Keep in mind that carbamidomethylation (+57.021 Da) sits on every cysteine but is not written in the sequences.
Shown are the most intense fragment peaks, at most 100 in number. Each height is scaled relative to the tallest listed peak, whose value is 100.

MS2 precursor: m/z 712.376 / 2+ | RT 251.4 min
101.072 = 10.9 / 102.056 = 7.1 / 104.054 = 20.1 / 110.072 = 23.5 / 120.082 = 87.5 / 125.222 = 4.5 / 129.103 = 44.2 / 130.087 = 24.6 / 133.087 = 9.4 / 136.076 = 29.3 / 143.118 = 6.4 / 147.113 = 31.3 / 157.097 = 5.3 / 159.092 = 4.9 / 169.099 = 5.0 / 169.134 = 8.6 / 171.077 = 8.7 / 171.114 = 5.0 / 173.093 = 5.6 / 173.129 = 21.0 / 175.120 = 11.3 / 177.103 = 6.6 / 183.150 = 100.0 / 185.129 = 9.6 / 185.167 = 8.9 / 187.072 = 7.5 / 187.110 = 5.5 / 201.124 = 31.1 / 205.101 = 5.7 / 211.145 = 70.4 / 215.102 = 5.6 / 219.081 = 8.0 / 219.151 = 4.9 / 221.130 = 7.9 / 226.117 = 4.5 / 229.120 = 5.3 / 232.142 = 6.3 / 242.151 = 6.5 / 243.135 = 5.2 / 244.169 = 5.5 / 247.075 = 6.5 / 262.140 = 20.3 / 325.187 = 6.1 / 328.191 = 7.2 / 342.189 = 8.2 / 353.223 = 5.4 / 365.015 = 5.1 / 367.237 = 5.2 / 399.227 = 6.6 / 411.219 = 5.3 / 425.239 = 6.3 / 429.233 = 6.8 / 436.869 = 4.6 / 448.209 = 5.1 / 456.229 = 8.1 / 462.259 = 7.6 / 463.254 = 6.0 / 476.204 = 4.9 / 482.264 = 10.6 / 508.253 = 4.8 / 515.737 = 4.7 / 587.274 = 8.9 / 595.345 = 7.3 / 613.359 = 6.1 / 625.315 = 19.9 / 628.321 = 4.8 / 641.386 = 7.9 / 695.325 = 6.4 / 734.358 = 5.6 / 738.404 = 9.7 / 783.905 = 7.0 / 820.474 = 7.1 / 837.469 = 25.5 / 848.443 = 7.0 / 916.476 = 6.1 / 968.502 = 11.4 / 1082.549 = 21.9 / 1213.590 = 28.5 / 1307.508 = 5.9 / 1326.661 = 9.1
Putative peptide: PLMNMVIYSIDK [99%]
Modifications: none | Formula: C64H106N14O18S2 | Theoretical neutral mass: 1422.7251 Da | Intensity explained: 55% | Bond coverage: 10 of 11 | Source protein: PAT complex subunit CCDC47 (CCDC47, Q96A33) | Position in protein: 381-392 | Taxon: Homo sapiens | Stretches of unproven order: S9-I10
Identified fragments: 104.054 -> imm(M), 129.103 -> y1-H2O, 130.087 -> y1-NH3, 136.076 -> imm(Y), 147.113 -> y1, 173.129 -> SI-CO internal, 183.150 -> a2, 201.124 -> SI internal, 211.145 -> b2, 229.120 -> ID internal, 262.140 -> y2, 342.189 -> b3, 456.229 -> b4, 462.259 -> y4, 463.254 -> VIYS internal, 476.204 -> MNMV internal, 587.274 -> b5, 625.315 -> y5, 738.404 -> y6, 837.469 -> y7, 968.502 -> y8, 1082.549 -> y9, 1213.590 -> y10, 1326.661 -> y11

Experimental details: Sample origin: Homo sapiens. Fragmentation mode: HCD.